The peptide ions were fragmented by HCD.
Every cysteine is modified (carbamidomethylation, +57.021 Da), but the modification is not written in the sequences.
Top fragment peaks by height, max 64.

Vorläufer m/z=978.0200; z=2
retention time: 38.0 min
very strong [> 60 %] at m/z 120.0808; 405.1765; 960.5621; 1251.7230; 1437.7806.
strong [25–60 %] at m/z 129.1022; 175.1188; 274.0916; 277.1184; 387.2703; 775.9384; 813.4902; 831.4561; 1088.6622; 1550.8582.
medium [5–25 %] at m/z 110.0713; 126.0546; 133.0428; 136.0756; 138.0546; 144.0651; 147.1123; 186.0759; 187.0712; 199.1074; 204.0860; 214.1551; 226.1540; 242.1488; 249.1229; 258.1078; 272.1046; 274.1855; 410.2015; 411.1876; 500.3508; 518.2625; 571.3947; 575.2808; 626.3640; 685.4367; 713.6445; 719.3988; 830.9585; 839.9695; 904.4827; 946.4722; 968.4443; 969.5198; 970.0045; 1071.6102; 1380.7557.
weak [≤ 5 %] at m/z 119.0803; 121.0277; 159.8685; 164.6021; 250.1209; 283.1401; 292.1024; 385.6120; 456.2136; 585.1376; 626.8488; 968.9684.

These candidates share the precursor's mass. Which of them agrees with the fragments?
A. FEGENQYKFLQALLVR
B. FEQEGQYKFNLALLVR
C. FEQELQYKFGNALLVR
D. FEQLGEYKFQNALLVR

D, that is, FEQLGEYKFQNALLVR. Matched b and y ions by option: 8 for A, 11 for B, 12 for C and 22 for D.

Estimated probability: 99%
Assigned peaks:
1437.7806: y12+
405.1765: b3+
960.5621: y8+
120.0808: F immonium
1251.7230: y10+
175.1188: y1+
1088.6622: y9+
831.4561: y14-NH3++
277.1184: b2+
775.9384: y13++
813.4902: y7+
387.2703: y3+
1550.8582: y13+
249.1229: a2+
1380.7557: y11+
685.4367: y6+
839.9695: y14++
719.3988: y12++
274.1855: y2+
830.9585: y14-H2O++
214.1551: int. QL-CO
258.1078: int. EQ
136.0756: Y immonium
571.3947: y5+
500.3508: y4+
575.2808: b5+
969.5198: parent-NH3++
187.0712: int. GE
904.4827: y15++
242.1488: int. QL
626.3640: y10++
518.2625: b4+